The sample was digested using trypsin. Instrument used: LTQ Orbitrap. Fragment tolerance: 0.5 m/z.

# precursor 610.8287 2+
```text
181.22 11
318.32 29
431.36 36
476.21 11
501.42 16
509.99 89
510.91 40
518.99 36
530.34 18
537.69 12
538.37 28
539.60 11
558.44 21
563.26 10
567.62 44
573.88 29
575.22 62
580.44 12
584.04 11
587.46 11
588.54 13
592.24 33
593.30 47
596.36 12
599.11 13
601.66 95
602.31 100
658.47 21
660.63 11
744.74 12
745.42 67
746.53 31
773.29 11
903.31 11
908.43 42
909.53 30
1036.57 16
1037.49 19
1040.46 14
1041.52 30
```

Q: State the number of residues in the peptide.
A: It has 10 residues.

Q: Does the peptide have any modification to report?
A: Yes. To report: a heavy SILAC label on R10.

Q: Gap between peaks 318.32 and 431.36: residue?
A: Taking the difference yields 113.04, in agreement with leucine or isoleucine (L/I), residue mass 113.08.

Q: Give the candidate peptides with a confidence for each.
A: SPQYSQVIHR[+6.0201] (0.99)

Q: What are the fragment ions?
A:
mz,ion
181.22,y1
318.32,y2
431.36,y3
476.21,b4
518.99,y8^2
530.34,y4
558.44,y9-H2O^2
563.26,b5
567.62,y9^2
602.31,prec-H2O^2
658.47,y5
745.42,y6
746.53,y6 isotope
773.29,b7-NH3
903.31,b8
908.43,y7
909.53,y7 isotope
1036.57,y8
1040.46,b9

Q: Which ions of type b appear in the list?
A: b4, b5, b8 and b9.

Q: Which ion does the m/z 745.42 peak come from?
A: m/z 745.42 = y6; the last 6 residues (SQVIHR), charge 1+.

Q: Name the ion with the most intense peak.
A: m/z 602.31 represents prec-H2O^2, namely the whole peptide after loss of water.

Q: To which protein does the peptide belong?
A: Selenium-binding protein 2 (Selenbp2, Q63836), residues 53 to 62; it is shared, with other genes numbering 1.